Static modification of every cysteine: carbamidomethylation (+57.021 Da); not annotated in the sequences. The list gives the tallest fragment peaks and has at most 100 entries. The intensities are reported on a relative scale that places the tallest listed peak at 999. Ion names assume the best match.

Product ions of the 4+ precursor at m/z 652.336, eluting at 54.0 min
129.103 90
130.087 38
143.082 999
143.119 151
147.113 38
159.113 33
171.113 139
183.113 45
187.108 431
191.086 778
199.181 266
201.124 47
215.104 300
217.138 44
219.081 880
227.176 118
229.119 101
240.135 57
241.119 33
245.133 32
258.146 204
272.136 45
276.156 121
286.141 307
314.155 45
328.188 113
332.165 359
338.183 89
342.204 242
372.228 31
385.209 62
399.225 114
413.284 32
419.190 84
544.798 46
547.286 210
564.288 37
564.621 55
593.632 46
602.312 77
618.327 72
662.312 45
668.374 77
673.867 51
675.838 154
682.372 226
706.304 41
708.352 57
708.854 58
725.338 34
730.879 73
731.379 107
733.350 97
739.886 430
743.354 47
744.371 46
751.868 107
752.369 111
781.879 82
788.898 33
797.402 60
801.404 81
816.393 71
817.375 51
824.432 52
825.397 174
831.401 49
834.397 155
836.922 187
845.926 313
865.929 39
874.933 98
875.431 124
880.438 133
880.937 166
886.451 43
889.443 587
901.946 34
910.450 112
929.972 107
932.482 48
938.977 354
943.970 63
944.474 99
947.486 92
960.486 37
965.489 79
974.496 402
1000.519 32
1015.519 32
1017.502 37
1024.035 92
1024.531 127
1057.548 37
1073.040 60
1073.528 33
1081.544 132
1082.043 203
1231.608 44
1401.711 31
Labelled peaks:
147.11 → y1+ +K
276.16 → y2+ +E
547.29 → y4+ +RD
662.31 → y5+ +D
733.35 → y6+ +A
834.40 → y7+ +T
947.49 → y8+ +L
682.37 → y11++ +RFI
739.89 → y12++ +D
797.40 → y13++ +D
845.93 → y14++ +P
564.29 → y14+++
889.44 → y15++ +S
938.98 → y16++ +V
974.50 → y17++ +A
1024.04 → y18++ +V
1081.54 → y19++ +D
219.08 → b2+ +SM
332.17 → b3+ +L
129.10 → y1-H2O+
130.09 → y1-NH3+
258.15 → y2-H2O+
816.39 → y7-H2O+
817.38 → y7-NH3+
730.88 → y12-H2O++
731.38 → y12-NH3++
836.92 → y14-H2O++
880.44 → y15-H2O++
880.94 → y15-NH3++
929.97 → y16-H2O++
965.49 → y17-H2O++
1015.52 → y18-NH3++
1073.04 → y19-NH3++
314.16 → b3-H2O+
191.09 → a2+
143.12 → VA-CO internal
159.11 → VS-CO internal
171.11 → VA internal
187.11 → VS internal
199.18 → LL-CO internal
201.12 → LD-CO internal
215.10 → DV internal
217.14 → ML-CO internal
227.18 → LL internal
229.12 → LD internal
245.13 → ML internal
272.14 → DR internal
286.14 → DVA internal
328.19 → LDV internal
342.20 → LLD internal
385.21 → DVAV internal
399.23 → LDVA internal
744.37 → PDDRFI internal
564.62 → y14+++ isotope
1024.53 → y18++ isotope
1082.04 → y19++ isotope
Peptide: SMLLDVAVSPDDRFILTADRDEK
Estimated confidence: high, 99%
Modified residues: none | Share of listed intensity explained: 73% | Backbone bonds with an ion: 18 of 22 | Measured neutral mass: 2605.315 Da | Order not fixed by the main ion series: S1-M2, R13-I15, R20-D21

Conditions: The sample was taken from Homo sapiens. MS2 fragmentation method: HCD.